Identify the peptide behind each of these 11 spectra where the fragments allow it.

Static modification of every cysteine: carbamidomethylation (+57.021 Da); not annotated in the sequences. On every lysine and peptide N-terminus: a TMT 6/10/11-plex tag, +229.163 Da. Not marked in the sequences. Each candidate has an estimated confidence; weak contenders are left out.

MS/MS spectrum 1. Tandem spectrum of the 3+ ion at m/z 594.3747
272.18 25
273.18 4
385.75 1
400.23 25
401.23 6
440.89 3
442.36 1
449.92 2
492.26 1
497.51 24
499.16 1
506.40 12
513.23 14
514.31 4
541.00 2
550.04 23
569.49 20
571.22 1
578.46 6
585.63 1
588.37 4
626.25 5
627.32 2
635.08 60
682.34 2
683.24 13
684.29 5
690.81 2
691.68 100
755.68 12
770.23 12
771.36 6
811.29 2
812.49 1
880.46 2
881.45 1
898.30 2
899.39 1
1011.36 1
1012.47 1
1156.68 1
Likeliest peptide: LLLLESISGLLQPR
Confidence in the match: confident, 99%
Modified residues: only the fixed ones
Source protein: Proline-, glutamic acid- and leucine-rich protein 1 (Pelp1, Q9DBD5)
Neutral mass: 1780.102 Da
Assignments: y2 272.18 | y3 400.23 | y3 13C 401.23 | b6^2+ 449.92 | b7-H2O^2+ 497.51 | b7^2+ 506.40 | y4 513.23 | y4 13C 514.31 | b8^2+ or y10^2+ 550.04 | b3 or b9-H2O^2+ 569.49 | b9^2+ 578.46 | p-H2O^3+ 588.37 | y5 626.25 | y5 13C 627.32 | b10^2+ 635.08 | y6 683.24 | y6 13C 684.29 | b11^2+ 691.68 | b12^2+ 755.68 | y7 770.23 | y7 13C 771.36 | b5 811.29 | b6-H2O 880.46 | b6-H2O 13C 881.45 | b6 898.30 | b6 13C 899.39

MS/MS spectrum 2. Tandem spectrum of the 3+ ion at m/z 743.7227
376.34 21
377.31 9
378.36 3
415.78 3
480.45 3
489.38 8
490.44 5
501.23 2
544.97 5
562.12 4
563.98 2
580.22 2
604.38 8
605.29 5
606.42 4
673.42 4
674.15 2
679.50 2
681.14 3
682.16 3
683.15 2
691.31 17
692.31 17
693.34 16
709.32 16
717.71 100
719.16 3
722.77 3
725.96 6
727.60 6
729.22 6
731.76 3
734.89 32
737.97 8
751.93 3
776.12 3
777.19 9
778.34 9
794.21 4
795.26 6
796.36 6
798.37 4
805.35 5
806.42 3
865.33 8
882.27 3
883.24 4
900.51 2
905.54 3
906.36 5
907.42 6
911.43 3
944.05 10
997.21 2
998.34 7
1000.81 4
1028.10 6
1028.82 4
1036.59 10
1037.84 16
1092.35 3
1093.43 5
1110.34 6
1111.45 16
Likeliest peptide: LSAPEALTEEEQEELRR
Confidence in the match: probable, 90%
Modified residues: only the fixed ones
Source protein: Tumor protein D52 (Tpd52, Q62393)
Neutral mass: 2228.146 Da
Assignments: b3 501.23 | b11-H2O^2+ 691.31 | b5-H2O 709.32 | p-H2O^3+ 737.97 | y12^2+ 751.93 | b6 798.37 | y15^2+ 900.51 | b7 911.43 | y16^2+ 944.05 | b16^2+ 1028.10

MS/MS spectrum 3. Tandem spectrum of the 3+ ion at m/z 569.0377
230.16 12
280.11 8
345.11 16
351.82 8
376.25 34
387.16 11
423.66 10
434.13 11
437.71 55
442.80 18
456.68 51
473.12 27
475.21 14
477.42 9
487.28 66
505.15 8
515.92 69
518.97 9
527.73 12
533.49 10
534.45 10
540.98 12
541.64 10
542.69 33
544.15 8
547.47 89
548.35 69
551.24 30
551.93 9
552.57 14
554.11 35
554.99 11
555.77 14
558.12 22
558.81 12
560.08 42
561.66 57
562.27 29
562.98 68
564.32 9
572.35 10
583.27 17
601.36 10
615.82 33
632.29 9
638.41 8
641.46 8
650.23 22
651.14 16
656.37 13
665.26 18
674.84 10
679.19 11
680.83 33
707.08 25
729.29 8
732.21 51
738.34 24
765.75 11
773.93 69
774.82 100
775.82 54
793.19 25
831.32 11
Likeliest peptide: KWTVGLSVK
Confidence in the match: confident, 99%
Modified residues: only the fixed ones
Source protein: Lysine-rich nucleolar protein 1 (Knop1, Q9Z2Q2)
Neutral mass: 1704.091 Da
Assignments: y1 376.25 | b2^2+ 387.16 | b3^2+ 437.71 | y2 475.21 | b4^2+ 487.28 | b5^2+ 515.92 | y8^2+ 560.08 | y3 562.27 | p-H2O^3+ 562.98 | b6^2+ 572.35 | b7^2+ 615.82 | b8^2+ 665.26

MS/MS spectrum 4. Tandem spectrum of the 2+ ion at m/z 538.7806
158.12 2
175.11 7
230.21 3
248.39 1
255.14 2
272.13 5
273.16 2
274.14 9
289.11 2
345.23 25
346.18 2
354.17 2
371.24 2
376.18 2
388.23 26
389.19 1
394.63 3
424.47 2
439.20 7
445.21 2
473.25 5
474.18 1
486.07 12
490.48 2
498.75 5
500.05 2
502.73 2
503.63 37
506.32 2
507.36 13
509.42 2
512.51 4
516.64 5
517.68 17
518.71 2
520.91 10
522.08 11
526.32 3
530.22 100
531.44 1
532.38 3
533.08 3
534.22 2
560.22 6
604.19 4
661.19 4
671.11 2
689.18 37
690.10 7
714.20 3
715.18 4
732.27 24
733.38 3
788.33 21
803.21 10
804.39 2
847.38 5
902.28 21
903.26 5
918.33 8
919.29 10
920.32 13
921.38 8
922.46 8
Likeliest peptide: DQSEVNR
Confidence in the match: confident, 99%
Modified residues: only the fixed ones
Source protein: Zinc finger protein 57 (Zfp57, Q8C6P8)
Neutral mass: 1075.547 Da
Assignments: y1 175.11 | y2-NH3 272.13 | y2 289.11 | b1 345.23 | y3-NH3 371.24 | y3 388.23 | y3 13C 389.19 | b2 473.25 | b2 13C 474.18 | a3 532.38 | b3 560.22 | y5 604.19 | b4-H2O 671.11 | b4 689.18 | b4 13C 690.10 | y6-H2O 714.20 | y6 732.27 | y6 13C 733.38 | b5 788.33 | b6 902.28 | b6 13C 903.26

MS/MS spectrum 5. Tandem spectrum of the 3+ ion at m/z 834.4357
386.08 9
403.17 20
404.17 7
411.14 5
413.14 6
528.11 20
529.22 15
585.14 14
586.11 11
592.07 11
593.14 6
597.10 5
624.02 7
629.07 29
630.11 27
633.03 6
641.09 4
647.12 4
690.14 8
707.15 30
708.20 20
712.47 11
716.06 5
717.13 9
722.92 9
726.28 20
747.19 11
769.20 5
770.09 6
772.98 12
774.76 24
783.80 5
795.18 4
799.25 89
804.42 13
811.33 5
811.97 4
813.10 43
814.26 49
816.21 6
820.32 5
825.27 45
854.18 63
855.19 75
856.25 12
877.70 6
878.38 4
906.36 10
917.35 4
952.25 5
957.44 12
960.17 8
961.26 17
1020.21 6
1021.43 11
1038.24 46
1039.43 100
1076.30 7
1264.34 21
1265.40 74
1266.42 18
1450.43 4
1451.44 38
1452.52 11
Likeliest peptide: QLGSGDGIPQVYYFGPCGK
Confidence in the match: probable, 90%
Modified residues: only the fixed ones
Source protein: Casein kinase I isoform gamma-3 (Csnk1g3, Q8C4X2)
Neutral mass: 2500.285 Da
Assignments: b9^2+ or b3 528.11 | b10^2+ 592.07 | y4 690.14 | b12^2+ 722.92 | y5 747.19 | y11^2+ 772.98 | b13^2+ 804.42 | b15^2+ or y14-H2O^2+ 906.36 | b8 957.44 | y7-H2O 1039.43

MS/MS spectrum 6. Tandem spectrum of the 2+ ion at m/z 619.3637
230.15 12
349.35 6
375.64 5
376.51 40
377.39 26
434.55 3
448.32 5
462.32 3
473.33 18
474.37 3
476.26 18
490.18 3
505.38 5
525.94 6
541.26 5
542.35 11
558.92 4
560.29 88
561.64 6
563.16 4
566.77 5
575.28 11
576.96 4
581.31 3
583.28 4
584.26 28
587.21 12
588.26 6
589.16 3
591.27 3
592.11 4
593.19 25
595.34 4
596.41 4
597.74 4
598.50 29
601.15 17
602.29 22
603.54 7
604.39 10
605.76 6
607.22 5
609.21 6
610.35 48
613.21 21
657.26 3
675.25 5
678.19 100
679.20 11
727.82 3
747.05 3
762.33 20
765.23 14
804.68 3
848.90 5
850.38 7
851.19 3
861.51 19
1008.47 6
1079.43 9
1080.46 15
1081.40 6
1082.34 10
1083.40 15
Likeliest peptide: FVSDSPK
Confidence in the match: confident, 98%
Modified residues: only the fixed ones
Source protein: Myosin phosphatase Rho-interacting protein (Mprip, Q5SWZ5)
Neutral mass: 1236.713 Da
Assignments: a1 349.35 | y1 376.51 | a2 448.32 | y2 473.33 | y2 13C 474.37 | b2 476.26 | y3-H2O 542.35 | y3 560.29 | b3 563.16 | p-H2O^2+ 610.35 | y4-H2O 657.26 | y4 675.25 | b4 678.19 | b4 13C 679.20 | y5 762.33 | b5 765.23 | y6 861.51

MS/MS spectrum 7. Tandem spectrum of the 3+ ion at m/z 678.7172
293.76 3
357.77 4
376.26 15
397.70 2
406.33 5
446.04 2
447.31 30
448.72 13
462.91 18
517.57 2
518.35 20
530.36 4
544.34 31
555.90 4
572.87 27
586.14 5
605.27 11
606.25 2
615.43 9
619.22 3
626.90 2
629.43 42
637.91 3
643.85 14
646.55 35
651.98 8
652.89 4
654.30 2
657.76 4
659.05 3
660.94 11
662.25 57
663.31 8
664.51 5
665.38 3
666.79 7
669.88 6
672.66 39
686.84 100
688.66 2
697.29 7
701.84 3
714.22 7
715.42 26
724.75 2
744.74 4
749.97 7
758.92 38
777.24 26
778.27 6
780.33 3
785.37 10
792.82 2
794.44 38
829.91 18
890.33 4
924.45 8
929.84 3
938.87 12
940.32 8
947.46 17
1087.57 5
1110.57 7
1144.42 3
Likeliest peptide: RAEQPLYGLDGSAAK
Confidence in the match: confident, 99%
Modified residues: only the fixed ones
Source protein: Serine/threonine-protein kinase tousled-like 2 (Tlk2, O55047)
Neutral mass: 2033.130 Da
Assignments: y1 376.26 | b5^2+ 406.33 | y2 447.31 | b6^2+ 462.91 | y3 518.35 | b7^2+ 544.34 | y9^2+ 555.90 | b8^2+ 572.87 | b3 586.14 | y4 605.27 | y4 13C 606.25 | b9^2+ 629.43 | y11-H2O^2+ 651.98 | y11^2+ 660.94 | y5 662.25 | y5 13C 663.31 | p-H2O^3+ 672.66 | b10^2+ 686.84 | b4-NH3 697.29 | b4 714.22 | b11^2+ 715.42 | y12^2+ 724.75 | b12^2+ 758.92 | y6 777.24 | y6 13C 778.27 | b13-H2O^2+ 785.37 | b13^2+ 794.44 | b14^2+ 829.91 | y7 890.33 | b6 924.45 | y8 947.46 | b7 1087.57 | y9 1110.57 | b8 1144.42

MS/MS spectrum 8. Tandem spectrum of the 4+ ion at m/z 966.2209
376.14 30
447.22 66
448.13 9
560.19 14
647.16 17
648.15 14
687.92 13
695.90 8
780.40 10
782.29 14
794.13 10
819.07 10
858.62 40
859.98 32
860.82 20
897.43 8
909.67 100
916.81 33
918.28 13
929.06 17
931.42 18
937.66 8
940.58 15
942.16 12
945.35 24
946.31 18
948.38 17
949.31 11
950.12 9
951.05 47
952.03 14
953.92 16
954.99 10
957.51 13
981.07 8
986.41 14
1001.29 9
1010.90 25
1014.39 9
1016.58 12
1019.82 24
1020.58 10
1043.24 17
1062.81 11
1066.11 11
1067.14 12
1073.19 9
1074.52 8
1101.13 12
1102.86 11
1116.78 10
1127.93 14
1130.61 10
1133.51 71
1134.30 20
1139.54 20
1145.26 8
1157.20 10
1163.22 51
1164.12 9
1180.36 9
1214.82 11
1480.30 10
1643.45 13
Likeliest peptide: HLSNVSSTGSIDMVDS[Phospho]PQLATLADEVS[Phospho]ASLAK
Confidence in the match: unlikely, 20%
Alternatives: HLSNVSS[Phospho]TGS[Phospho]IDMVDSPQLATLADEVSASLAK, unlikely, 5%; HLSNVS[Phospho]S[Phospho]TGSIDMVDSPQLATLADEVSASLAK, unlikely, 5%; HLSNVS[Phospho]STGS[Phospho]IDMVDSPQLATLADEVSASLAK, unlikely, 5%
Neutral mass: 3860.854 Da
Assignments for the leading candidate: y1 376.14 | y2 447.22 | y2 13C 448.13 | y3 560.19 | y4 647.16 | b5 780.40 | y18^2+ 1102.86 | y9-H3PO4 or b19-H2O^2+ 1130.61 | b19^2+ 1139.54 | b26-H2O^2+ 1480.30

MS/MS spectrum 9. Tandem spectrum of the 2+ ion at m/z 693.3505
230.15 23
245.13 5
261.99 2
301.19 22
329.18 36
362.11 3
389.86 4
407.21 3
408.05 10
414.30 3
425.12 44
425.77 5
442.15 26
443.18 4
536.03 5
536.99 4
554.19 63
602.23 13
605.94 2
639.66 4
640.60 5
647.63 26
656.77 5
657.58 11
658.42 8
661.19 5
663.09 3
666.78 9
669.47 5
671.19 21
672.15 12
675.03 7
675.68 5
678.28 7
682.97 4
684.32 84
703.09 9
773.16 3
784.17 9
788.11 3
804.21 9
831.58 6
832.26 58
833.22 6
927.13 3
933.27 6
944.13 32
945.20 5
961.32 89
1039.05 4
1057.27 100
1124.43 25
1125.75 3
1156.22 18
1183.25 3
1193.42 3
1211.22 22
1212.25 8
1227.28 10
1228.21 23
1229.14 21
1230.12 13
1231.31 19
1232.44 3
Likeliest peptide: VLCTEEYSR
Confidence in the match: confident, 99%
Modified residues: only the fixed ones
Source protein: Netrin-G2 (Ntng2, Q8R4F1)
Neutral mass: 1384.686 Da
Assignments: y2 261.99 | a1 301.19 | b1 329.18 | y3-NH3 408.05 | a2 414.30 | y3 425.12 | b2 442.15 | b2 13C 443.18 | y4-H2O 536.03 | y4 554.19 | b3 602.23 | p-H2O^2+ 684.32 | y6 784.17 | b5 832.26 | b5 13C 833.22 | y7-NH3 927.13 | y7 944.13 | y7 13C 945.20 | b6 961.32 | y8 1057.27 | b7 1124.43 | b8-H2O 1193.42

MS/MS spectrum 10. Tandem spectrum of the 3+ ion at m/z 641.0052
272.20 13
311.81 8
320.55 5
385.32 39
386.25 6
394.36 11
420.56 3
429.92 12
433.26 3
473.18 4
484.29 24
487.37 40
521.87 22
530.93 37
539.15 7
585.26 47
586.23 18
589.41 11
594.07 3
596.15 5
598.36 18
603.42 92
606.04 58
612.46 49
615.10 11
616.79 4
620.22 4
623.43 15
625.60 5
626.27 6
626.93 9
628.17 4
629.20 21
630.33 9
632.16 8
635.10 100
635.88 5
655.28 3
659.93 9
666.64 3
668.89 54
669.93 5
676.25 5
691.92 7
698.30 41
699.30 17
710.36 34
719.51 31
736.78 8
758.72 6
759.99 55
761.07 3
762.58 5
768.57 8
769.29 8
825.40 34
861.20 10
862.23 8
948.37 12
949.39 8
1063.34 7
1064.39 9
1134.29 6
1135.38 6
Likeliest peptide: GDHTFADSYITVLPR
Confidence in the match: confident, 99%
Modified residues: only the fixed ones
Source protein: Membrane-associated phosphatidylinositol transfer protein 2 (Pitpnm2, Q6ZPQ6)
Neutral mass: 1919.994 Da
Assignments: y2 272.20 | y3 385.32 | y3 13C 386.25 | b5^2+ 394.36 | b6^2+ 429.92 | y4 484.29 | b7^2+ 487.37 | b8-H2O^2+ 521.87 | b8^2+ 530.93 | b3 539.15 | y5 585.26 | y5 13C 586.23 | b9-H2O^2+ 603.42 | b9^2+ 612.46 | p-H2O^3+ 635.10 | b10-H2O^2+ 659.93 | b10^2+ 668.89 | y12^2+ 691.92 | y6 698.30 | y6 13C 699.30 | b11-H2O^2+ 710.36 | b11^2+ 719.51 | b12-H2O^2+ or y13^2+ 759.99 | b5-H2O or b12^2+ 769.29 | b13^2+ 825.40 | y8 948.37 | y8 13C 949.39 | y9 1063.34

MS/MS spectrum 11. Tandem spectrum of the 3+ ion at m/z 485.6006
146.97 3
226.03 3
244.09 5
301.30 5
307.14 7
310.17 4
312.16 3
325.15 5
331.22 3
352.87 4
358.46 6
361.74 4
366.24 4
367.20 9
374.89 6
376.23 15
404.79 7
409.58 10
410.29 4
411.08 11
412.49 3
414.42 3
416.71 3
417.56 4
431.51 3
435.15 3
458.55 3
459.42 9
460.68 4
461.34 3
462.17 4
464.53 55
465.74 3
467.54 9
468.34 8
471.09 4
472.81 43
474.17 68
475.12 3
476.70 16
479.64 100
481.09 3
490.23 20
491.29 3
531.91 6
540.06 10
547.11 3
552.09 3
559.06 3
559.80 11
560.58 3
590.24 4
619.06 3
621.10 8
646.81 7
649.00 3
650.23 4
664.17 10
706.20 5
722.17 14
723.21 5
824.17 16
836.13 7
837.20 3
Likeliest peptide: YDLTNENK
Confidence in the match: confident, 99%
Modified residues: only the fixed ones
Neutral mass: 1453.780 Da
Assignments: y4^2+ 367.20 | y1 376.23 | b5-H2O^2+ 409.58 | y5^2+ 417.56 | y6^2+ 474.17 | p-H2O^3+ 479.64 | y2 490.23 | y2 13C 491.29 | b7^2+ 540.06 | y3 619.06 | b3 621.10 | b4 722.17 | b4 13C 723.21 | b5 836.13 | b5 13C 837.20

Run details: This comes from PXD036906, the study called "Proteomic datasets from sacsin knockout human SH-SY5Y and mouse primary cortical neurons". In terms of species, the sample is from Mus musculus. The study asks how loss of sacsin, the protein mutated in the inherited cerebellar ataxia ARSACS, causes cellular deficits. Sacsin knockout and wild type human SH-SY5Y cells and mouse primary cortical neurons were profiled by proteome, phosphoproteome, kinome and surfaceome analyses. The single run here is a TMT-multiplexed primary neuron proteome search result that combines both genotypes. Proteins were subjected to digestion with trypsin. Fragmentation was carried out by CID. The fragment scans are low resolution (about ±0.5 m/z).